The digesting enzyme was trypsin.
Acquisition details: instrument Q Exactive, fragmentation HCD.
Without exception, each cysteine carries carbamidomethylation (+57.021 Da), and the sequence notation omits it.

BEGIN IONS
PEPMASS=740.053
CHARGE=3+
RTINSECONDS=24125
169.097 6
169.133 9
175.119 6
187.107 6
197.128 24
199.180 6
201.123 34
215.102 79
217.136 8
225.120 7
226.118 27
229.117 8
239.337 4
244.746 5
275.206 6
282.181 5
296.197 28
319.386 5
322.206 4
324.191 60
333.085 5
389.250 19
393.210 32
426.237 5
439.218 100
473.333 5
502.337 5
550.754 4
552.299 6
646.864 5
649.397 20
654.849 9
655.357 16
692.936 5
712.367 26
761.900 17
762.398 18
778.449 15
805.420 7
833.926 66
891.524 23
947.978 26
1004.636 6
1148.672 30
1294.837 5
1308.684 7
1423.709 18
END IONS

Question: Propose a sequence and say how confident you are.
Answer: [-17.0265]-QLVDLGSVDCGSLLEFLNKK
Conf.: high

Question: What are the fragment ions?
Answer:
- b4, 439.22
- internal VD, 215.10
- y15^2, 833.93
- b3, 324.19
- internal SL, 201.12
- y10, 1148.67
- a3, 296.20
- y12^2, 712.37
- y17^2, 947.98
- a2, 197.13
- y7, 891.52
- y5, 649.40
- y3, 389.25
- y12, 1423.71
- y13^2 isotope, 762.40
- y13^2, 761.90
- y6, 778.45
- y11^2, 654.85
- internal DL, 229.12
- y11, 1308.68
- b2, 225.12
- y14^2, 805.42
- internal SV, 187.11
- internal SV-H2O, 169.10
- y2, 275.21
- b5, 552.30
- internal DCG, 333.09
- y4, 502.34

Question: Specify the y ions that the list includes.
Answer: y2, y3, y4, y5, y6, y7, y10, y11, y12, y13, y14, y15 and y17.

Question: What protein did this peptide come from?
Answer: Myb-like domain-containing protein (TRIADDRAFT_51630, B3RK55, Trichoplax adhaerens), residues 167 to 186.

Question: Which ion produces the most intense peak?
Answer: The ion observed at m/z 439.218 is b4. It represents the first 4 residues (QLVD), charge 1+.

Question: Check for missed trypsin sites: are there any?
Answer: Cleavage was missed after K19, for a total of 1.